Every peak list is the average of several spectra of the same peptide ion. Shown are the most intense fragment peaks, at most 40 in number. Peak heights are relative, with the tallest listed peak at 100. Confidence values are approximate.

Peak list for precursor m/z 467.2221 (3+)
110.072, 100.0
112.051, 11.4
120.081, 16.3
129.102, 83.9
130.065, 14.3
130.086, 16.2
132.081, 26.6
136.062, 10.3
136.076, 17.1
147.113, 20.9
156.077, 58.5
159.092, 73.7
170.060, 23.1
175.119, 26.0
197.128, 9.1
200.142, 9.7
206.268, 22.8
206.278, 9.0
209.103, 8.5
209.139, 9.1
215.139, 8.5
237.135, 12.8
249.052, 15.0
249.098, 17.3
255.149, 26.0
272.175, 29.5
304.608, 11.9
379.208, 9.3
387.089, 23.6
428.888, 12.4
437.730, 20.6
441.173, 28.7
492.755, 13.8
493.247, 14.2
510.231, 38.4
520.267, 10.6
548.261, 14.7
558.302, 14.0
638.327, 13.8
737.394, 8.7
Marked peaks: 110.072 = immonium H; 156.077 = y1; 159.092 = immonium W; 209.139 = internal HV-CO; 237.135 = internal HV; 272.175 = a2; 304.608 = y5^2; 379.208 = internal LQH; 437.730 = y8-H3PO4^2; 510.231 = y5-H3PO4; 548.261 = b4-NH3; 558.302 = y10-H3PO4^2; 638.327 = y6-H3PO4; 737.394 = y7-H3PO4
Ranking:
#1 WLQHVKPS[Phospho]STH (prob. 45%)
#2 WLQHVKPSST[Phospho]H (prob. 35%)
#3 WLQHVKPSS[Phospho]TH (prob. 20%)

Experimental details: The sample was taken from Escherichia coli. The data were collected using HCD fragmentation.